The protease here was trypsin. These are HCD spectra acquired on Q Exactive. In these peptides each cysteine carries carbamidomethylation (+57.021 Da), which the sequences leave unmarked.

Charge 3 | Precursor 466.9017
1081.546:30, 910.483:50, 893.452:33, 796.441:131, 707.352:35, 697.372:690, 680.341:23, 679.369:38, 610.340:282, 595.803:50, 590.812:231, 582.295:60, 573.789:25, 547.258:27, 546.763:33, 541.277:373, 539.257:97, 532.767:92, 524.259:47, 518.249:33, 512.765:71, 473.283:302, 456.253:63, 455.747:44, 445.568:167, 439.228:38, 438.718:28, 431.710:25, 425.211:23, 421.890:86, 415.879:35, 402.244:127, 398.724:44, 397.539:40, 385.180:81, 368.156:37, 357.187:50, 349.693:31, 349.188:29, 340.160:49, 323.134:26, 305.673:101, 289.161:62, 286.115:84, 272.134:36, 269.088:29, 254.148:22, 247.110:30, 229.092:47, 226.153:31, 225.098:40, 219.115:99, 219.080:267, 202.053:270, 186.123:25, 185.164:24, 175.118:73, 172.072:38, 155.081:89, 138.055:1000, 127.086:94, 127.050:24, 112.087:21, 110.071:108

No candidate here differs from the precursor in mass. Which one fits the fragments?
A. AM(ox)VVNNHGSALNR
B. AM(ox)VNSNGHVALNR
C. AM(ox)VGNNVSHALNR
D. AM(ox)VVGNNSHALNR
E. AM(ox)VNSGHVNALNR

C, AM(ox)VGNNVSHALNR.

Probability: 0.99
Peaks accounted for:
- immonium H, 110.071
- immonium R-NH3, 112.087
- b2-CH4SO, 155.081
- internal-GN, 172.072
- y1, 175.118
- b2, 219.080
- internal-M(ox)V-CO, 219.115
- internal-SH, 225.098
- internal-NN, 229.092
- internal-M(ox)V, 247.110
- b3-CH4SO, 254.148
- y2-NH3, 272.134
- internal-GNN, 286.115
- y2, 289.161
- y5++, 305.673
- y6++, 349.188
- internal-VGNN, 385.180
- y7++, 398.724
- y3, 402.244
- b5-CH4SO, 425.211
- prec-CH4SO+++, 445.568
- y8++, 455.747
- y4-NH3, 456.253
- y4, 473.283
- y9++, 512.765
- y10-NH3++, 532.767
- b6-CH4SO, 539.257
- y10++, 541.277
- b11-H2O++, 546.763
- b11-NH3++, 547.258
- y11-NH3++, 582.295
- y11++, 590.812
- y5, 610.340
- y6-NH3, 680.341
- y6, 697.372
- y7, 796.441
- y8-NH3, 893.452
- y8, 910.483
- y10, 1081.546